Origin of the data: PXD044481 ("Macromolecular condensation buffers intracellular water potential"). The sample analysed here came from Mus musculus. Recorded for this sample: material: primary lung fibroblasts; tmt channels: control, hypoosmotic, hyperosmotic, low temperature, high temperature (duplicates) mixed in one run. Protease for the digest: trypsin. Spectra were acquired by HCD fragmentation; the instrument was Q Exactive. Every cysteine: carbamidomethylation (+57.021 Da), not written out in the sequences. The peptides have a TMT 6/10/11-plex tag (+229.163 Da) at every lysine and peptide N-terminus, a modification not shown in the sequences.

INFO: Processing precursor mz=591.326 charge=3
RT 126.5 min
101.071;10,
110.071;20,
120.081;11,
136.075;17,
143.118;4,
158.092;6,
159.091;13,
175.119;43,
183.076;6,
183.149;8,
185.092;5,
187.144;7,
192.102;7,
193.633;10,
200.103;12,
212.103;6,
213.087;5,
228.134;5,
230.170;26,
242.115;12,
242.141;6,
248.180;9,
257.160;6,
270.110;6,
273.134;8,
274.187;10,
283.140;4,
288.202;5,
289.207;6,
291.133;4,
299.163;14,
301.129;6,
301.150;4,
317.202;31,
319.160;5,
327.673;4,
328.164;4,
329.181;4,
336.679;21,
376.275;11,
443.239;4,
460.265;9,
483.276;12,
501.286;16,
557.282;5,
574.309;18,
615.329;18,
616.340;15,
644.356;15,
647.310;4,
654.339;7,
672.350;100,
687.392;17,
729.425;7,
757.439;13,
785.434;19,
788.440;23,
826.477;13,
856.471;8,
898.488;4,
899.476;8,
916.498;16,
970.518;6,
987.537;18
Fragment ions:
mz,ion
175.119,y(1)
274.187,y(2)
460.265,y(3)
574.309,y(4)
687.392,y(5)
788.440,y(6)
916.498,y(7)
987.537,y(8)
317.202,b(1)
501.286,b(3)
615.329,b(4)
672.350,b(5)
785.434,b(6)
856.471,b(7)
158.092,y(1)-NH3
257.160,y(2)-NH3
443.239,y(3)-NH3
557.282,y(4)-NH3
898.488,y(7)-H2O
899.476,y(7)-NH3
970.518,y(8)-NH3
483.276,b(3)-H2O
654.339,b(5)-H2O
289.207,a(1)
644.356,a(5)
757.439,a(6)
185.092,int. PS
200.103,int. AQ
228.134,int. LN
273.134,int. NW-CO
283.140,int. AQT-H2O
301.129,int. NW
301.150,int. AQT
329.181,int. TLN
101.071,imm. Q
159.091,imm. W
230.170,whole tag
Candidate sequences:
* SPSNGLAQTLNWVR (high, 99%)
Share of listed intensity explained: 69%
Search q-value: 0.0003
Protein match: Lipase maturation factor 2 (Lmf2, Q8C3X8)
Position in protein: 613-626
Measured neutral mass: 1770.956 Da